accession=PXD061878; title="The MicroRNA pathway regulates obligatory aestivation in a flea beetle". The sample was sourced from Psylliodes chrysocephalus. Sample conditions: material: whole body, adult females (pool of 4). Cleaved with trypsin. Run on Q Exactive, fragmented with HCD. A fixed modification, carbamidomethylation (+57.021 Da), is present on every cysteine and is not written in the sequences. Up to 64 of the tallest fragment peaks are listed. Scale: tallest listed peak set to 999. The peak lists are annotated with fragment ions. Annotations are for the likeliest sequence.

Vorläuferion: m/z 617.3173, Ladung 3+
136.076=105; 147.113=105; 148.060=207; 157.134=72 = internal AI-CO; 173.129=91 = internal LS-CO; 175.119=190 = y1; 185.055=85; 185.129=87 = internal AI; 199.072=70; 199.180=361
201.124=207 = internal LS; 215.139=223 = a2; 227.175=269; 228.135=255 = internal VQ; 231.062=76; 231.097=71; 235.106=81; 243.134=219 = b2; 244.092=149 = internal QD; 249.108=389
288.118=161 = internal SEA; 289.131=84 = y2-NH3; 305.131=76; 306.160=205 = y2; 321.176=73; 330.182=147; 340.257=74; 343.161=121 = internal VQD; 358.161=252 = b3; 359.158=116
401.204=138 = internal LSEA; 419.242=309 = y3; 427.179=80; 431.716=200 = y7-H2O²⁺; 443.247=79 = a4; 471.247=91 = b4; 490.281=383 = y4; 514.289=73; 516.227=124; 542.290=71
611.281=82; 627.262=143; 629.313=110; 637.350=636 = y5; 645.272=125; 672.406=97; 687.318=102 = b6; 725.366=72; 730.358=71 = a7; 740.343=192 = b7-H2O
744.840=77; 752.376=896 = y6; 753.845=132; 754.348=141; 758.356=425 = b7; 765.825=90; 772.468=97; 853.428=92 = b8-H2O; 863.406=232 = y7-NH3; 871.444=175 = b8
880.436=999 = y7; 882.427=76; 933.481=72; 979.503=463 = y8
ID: LEDLSEAIVQDFAIMR
Probability correct: 0.99
PTMs: none; Elemental formula: C81H132N20O27S; Precursor mass error: +0.5 ppm; Bond coverage: 13 of 15; From protein: GOLD domain-containing protein (PSYICH_LOCUS3261, A0A9P0CIH2); Residues: 140-155; Organism: Psylliodes chrysocephalus